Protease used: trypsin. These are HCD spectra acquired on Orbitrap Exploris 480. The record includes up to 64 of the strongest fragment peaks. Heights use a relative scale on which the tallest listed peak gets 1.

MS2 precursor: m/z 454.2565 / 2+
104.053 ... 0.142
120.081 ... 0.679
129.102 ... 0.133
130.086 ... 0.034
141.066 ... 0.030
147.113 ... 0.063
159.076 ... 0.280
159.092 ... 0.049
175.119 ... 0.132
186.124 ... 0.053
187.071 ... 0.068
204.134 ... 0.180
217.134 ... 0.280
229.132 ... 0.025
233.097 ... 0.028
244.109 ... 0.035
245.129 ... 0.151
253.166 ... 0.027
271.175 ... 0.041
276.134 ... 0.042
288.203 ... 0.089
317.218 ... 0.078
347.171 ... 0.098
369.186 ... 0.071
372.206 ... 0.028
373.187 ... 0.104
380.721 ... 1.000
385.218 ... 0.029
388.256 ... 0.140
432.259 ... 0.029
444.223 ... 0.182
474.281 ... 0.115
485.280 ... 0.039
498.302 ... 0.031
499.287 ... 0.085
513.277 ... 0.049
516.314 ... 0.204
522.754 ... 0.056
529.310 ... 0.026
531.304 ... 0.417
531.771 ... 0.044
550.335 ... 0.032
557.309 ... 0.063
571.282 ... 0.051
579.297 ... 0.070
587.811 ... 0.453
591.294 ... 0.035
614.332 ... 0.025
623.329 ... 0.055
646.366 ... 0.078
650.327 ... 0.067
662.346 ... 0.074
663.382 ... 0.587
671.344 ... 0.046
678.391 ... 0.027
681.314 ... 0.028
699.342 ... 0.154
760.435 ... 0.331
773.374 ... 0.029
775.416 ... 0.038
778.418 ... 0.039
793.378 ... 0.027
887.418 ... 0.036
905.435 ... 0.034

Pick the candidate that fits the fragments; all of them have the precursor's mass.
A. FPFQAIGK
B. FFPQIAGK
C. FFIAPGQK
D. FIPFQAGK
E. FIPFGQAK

Answer: A, FPFQAIGK.

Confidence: 99%
Assigned peaks: 147.113 [y1]; 204.134 [y2]; 317.218 [y3]; 388.256 [y4]; 516.314 [y5]; 663.382 [y6]; 760.435 [y7]; 380.721 [y7^2]; 245.129 [b2]; 591.294 [b5]; 129.102 [y1-H2O]; 130.086 [y1-NH3]; 186.124 [y2-H2O]; 499.287 [y5-NH3]; 372.206 [y7-NH3^2]; 217.134 [a2]; 276.134 [internal FQ]; 347.171 [internal FQA]; 373.187 [internal PFQ]; 444.223 [internal PFQA]; 557.309 [internal PFQAI]; 614.332 [internal PFQAIG]; 120.081 [imm(F)]
Another precursor seems to contribute: DALRDQMGWIR/3 at m/z 454.23, with 175.119 [y1]; 187.071 [b2]; 288.203 [y2]; 474.281 [y3]; 531.304 [y4]; 571.282 [b5]; 662.346 [y5]; 699.342 [b6]; 905.435 [y7]